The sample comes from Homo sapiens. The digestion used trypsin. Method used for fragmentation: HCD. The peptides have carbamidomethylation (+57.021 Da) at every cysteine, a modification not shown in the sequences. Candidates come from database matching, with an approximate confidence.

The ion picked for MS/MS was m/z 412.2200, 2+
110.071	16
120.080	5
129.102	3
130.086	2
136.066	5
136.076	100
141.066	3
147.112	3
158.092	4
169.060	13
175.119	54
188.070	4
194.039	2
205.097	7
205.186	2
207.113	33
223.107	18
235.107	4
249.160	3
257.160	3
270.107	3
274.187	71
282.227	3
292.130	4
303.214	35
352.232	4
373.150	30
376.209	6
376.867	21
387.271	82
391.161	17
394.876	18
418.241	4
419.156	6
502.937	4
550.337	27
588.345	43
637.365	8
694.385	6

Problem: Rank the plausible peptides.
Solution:
#1 EGSYLVR | 99%

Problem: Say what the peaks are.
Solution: y1 = 175.119 | y2 = 274.187 | y3 = 387.271 | y4 = 550.337 | y5 = 637.365 | y6 = 694.385 | y1-NH3 = 158.092 | y2-NH3 = 257.160 | b2-H2O = 169.060 | b4-H2O = 419.156 | immonium Y = 136.076

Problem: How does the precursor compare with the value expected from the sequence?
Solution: The mass error is +2.3 ppm, as the calculated m/z is 412.2191.

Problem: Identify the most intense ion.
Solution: Assignment for m/z 136.076: immonium Y, i.e. the immonium ion of tyrosine.

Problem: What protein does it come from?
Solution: SH2 domain-containing adapter protein D (SHD, Q96IW2), residues 259 to 265.

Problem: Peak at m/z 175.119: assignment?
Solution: Peak at m/z 175.119, assigned y1: the last residue (R), charge 1+.